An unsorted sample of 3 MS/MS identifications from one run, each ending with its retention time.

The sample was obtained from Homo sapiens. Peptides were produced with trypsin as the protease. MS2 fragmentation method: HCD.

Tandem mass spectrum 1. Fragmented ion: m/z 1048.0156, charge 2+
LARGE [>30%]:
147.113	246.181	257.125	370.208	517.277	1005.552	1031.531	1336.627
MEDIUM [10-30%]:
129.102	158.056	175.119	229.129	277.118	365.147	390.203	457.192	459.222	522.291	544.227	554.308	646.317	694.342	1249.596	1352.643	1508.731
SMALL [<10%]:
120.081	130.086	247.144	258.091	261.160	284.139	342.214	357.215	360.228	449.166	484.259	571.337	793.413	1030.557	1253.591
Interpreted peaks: 120.08 imm F; 129.10 y1-H2O; 130.09 y1-NH3; 147.11 y1; 158.06 b1; 229.13 a2; 246.18 y2; 257.13 b2; 261.16 int(IF); 277.12 int(FE); 342.21 a3; 357.22 y3-H2O; 360.23 int(VIF); 370.21 b3; 390.20 int(IFE); 449.17 int(GDFE); 457.19 int(PTEE); 517.28 b4; 522.29 y4; 646.32 b5; 694.34 y6; 793.41 y7; 1249.60 y11; 1336.63 y12
Best match: [Carbamyl]-NVIFEISPTEEVGDFEVK [99%]
Recorded at 73.8 min

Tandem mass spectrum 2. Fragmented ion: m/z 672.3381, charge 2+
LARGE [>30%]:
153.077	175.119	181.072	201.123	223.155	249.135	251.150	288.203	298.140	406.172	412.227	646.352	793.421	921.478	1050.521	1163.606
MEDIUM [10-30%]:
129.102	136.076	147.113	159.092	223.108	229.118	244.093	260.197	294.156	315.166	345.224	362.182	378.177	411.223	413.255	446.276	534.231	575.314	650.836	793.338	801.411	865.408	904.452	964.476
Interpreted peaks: 153.08 a1; 175.12 y1; 181.07 b1; 288.20 y2; 294.16 b2; 315.17 y6-NH3 2+; 345.22 y3; 534.23 b4-NH3; 575.31 y5; 646.35 y6; 793.42 y7; 904.45 y8-NH3; 921.48 y8; 1050.52 y9; 1163.61 y10
Best match: [Carbamyl]-HLEQFATEGLR [99%]
Recorded at 48.8 min

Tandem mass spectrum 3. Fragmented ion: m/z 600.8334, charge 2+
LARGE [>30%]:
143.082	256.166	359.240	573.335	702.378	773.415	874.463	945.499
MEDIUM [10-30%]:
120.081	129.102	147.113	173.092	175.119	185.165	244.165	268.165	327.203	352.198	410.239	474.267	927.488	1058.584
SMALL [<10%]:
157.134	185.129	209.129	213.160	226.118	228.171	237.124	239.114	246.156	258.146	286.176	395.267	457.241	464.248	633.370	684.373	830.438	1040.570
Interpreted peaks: 143.08 b1; 157.13 int(LA-CO); 173.09 int(AT); 175.12 y1; 185.13 int(LA); 228.17 a2; 246.16 y2; 256.17 b2; 268.17 int(LAT-H2O); 286.18 int(LAT); 327.20 b3; 359.24 y3; 410.24 b4-H2O; 457.24 y4-NH3; 464.25 y9-H2O 2+; 474.27 y4; 573.34 y5; 684.37 y6-H2O; 702.38 y6; 773.42 y7; 874.46 y8; 927.49 y9-H2O; 945.50 y9; 1040.57 y10-H2O; 1058.58 y10
Best match: [Carbamyl]-VLATAEVDLAR [99%]
Recorded at 65.4 min